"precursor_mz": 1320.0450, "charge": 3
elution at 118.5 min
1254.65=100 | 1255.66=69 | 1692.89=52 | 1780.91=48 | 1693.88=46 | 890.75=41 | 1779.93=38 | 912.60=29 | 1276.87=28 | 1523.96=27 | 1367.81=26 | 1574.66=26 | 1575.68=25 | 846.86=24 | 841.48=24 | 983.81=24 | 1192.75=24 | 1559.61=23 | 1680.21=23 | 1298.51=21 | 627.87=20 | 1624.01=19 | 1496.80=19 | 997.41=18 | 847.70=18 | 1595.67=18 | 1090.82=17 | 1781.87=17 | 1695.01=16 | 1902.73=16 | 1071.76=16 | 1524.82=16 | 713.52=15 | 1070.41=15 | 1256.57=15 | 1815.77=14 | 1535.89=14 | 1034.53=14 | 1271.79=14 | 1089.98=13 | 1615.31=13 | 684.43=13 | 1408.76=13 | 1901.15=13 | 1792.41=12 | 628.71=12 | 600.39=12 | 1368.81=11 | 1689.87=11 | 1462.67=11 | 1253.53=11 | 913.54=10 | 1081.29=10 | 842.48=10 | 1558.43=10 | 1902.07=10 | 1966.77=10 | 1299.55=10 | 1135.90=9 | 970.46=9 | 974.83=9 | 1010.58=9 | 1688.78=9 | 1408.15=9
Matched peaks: 1010.58: y5 | 1254.65: y7 +PF | 627.87: y7^2+ | 1367.81: y8 +L | 684.43: y8^2+ | 1496.80: y9 +E | 1692.89: y11 +PV | 846.86: y11^2+ | 1779.93: y12 +S | 890.75: y12^2+ | 1135.90: y16^2+ | 1192.75: y17^2+ +N | 1523.96: y22^2+ | 1559.61: y23^2+ +A | 1680.21: y25^2+ +LQ | 1815.77: y28^2+ +AAE | 600.39: b4 | 841.48: b6 +LQ | 1070.41: b9 +AGT | 1298.51: b10 +C[+125.0477] | 1574.66: b12 +YI | 1688.78: b13 +N | 1089.98: b17^2+ | 1792.41: b28^2+ | 997.41: y21^3+ or y14^2+ | 842.48: b6 M+1 | 1255.66: y7 M+1 | 1299.55: b10 M+1 | 1368.81: y8 M+1 | 1575.68: b12 M+1 | 1689.87: b13 M+1 | 1693.88: y11 M+1 | 1780.91: y12 M+1
Top hit: [+229.1629]-VAAELQAGTC[+125.0477]YINNYNVSPVELPFGGYK[+229.1629]K[+229.1629] [very strong, 99%]
Calculated mass: 3957.0955 Da | Share of listed intensity explained: 65% | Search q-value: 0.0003 | Species: Mus musculus

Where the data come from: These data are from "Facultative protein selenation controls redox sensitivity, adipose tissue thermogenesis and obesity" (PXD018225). Organism of origin: Mus musculus. Proteolysis was carried out with trypsin. Acquisition details: instrument LTQ Orbitrap Velos, fragmentation CID. Fragment tolerance: 0.5 m/z.